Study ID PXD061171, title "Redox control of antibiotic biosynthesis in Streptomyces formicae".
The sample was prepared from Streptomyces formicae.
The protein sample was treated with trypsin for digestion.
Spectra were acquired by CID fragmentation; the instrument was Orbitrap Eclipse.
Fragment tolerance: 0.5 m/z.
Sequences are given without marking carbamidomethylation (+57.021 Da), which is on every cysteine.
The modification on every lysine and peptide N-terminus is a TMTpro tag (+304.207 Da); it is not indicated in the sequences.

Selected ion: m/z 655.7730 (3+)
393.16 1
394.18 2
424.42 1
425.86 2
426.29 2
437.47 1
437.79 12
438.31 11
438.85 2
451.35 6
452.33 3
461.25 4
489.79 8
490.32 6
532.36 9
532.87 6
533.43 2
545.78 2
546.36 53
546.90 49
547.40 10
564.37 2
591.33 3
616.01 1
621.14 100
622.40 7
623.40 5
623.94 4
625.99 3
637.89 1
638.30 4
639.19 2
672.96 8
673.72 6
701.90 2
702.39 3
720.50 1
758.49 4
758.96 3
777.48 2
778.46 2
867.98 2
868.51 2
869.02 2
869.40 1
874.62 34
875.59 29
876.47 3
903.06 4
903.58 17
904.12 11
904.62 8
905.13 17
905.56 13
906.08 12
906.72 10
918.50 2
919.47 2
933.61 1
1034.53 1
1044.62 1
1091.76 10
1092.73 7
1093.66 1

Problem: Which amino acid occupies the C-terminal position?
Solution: Lysine, symbol K.

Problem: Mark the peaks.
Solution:
mz,ion
437.79,y6^2
451.35,y1
489.79,b4^2
546.36,b5^2 or y2-H2O
621.14,y3
672.96,b8^2
777.48,y5
778.46,y5 isotope
874.62,y6
903.58,b3-H2O
1091.76,b5
1092.73,b5 isotope

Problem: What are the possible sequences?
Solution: KLAGIPGVGLK
Assignment confidence: 0.99
Other possibilities: none

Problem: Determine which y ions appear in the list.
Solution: y1, y3, y5 and y6.

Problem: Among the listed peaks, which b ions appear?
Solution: b4, b5 and b8.